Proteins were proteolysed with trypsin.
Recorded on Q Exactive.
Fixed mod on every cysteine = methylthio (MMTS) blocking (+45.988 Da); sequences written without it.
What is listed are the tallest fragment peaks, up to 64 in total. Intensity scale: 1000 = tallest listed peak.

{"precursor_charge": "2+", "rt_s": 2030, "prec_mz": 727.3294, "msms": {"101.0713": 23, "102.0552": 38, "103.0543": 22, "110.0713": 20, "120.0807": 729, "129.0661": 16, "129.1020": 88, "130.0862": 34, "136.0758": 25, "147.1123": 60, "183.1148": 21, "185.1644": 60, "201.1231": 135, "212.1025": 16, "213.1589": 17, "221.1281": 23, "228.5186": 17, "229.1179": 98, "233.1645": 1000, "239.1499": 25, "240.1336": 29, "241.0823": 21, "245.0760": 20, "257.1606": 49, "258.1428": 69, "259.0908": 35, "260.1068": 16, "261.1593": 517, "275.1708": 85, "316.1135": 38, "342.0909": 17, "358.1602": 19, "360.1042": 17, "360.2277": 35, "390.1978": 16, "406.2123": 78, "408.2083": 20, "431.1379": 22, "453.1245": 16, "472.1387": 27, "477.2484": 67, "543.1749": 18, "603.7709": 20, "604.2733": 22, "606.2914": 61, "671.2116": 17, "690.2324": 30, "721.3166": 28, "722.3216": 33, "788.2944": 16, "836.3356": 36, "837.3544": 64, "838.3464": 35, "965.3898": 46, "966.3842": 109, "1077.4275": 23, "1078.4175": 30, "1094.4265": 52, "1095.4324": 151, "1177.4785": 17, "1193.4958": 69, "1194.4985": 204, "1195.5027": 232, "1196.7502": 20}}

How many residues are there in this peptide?
Residue count: 12.

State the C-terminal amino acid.
Lysine [K].

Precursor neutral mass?
That works out to 1452.644 Da: (m/z − 1.00728) × 2.

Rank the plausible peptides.
FIVEEDDEAMQK (99%)

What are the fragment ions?
y1: 147.11
y2: 275.17
y3: 406.21
y4: 477.25
y5: 606.29
y6: 721.32
y8: 965.39
y9: 1094.43
y10: 1193.50
b2: 261.16
b3: 360.23
y1-H2O: 129.10
y1-NH3: 130.09
y2-H2O: 257.16
y2-NH3: 258.14
a2: 233.16
IV-CO internal: 185.16
VE-CO internal: 201.12
IV internal: 213.16
VE internal: 229.12
EE-H2O internal: 241.08
ED internal: 245.08
EE internal: 259.09
MQ internal: 260.11
DEA internal: 316.11
EDD-H2O internal: 342.09
VEE internal: 358.16
EDD internal: 360.10
DDEA internal: 431.14
immonium Q: 101.07
immonium E: 102.06
immonium F: 120.08

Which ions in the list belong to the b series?
b2 and b3.

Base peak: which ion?
The annotation at m/z 233.1645 is a2, which stands for the first 2 residues (FI), charge 1+, minus CO.